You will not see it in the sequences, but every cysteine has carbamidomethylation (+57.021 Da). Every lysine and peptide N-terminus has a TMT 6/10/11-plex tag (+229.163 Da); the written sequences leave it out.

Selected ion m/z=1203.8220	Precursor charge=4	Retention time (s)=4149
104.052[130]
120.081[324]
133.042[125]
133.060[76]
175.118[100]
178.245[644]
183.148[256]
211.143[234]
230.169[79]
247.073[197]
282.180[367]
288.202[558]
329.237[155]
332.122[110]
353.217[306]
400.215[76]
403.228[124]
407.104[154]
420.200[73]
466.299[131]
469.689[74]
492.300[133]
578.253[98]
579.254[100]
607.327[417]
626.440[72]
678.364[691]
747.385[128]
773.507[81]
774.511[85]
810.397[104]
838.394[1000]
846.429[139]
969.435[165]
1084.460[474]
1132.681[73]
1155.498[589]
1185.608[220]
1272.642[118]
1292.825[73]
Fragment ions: b5 (838.394), b4 (678.364), b8 (1155.498), y2 (288.202), b7 (1084.460), b3 (607.327), internal PLA (282.180), imm. F (120.081), internal PLAA (353.217), internal LP-CO (183.148), internal LP (211.143), y10 (1185.608), internal MD (247.073), b6 (969.435), b1 (329.237), internal CMD (407.104), y7 (846.429), b2 (492.300), internal PLAAL (466.299), imm. M (104.052), imm. C(cam) (133.042), y3 (403.228), y11 (1272.642), y15-NH3²⁺ (810.397), y1 (175.118), tag ion (230.169)
Best hit: VYDACMDAFDCLPLAALMNQQFLCVHGGLSPEINTLDDIR (confidence 0.90)
PTMs: only the fixed ones; Theoretical neutral mass: 4811.2729 Da; Error: -2.9 ppm; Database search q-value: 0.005; Organism: Mus musculus; Measured neutral mass: 4811.259 Da

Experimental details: The sample was prepared from Mus musculus. The study asks whether the schizophrenia-associated A391T variant of the manganese transporter SLC39A8 changes protein N-glycosylation in the brain, using homozygous knock-in mice compared with wild type. Cortex N-glycopeptides from several mice were enriched, TMT-labelled, pooled and fractionated by high-pH reversed phase. These runs are fractions of one multiplexed pool. Experimental condition: material: cerebral cortex; time: adult; extract: N-glycopeptides (HILIC and multi-lectin enrichment, PNGase F deglycosylated); fraction: 13. The protease here was trypsin. MS2 spectra: HCD, acquired on Orbitrap Fusion Lumos.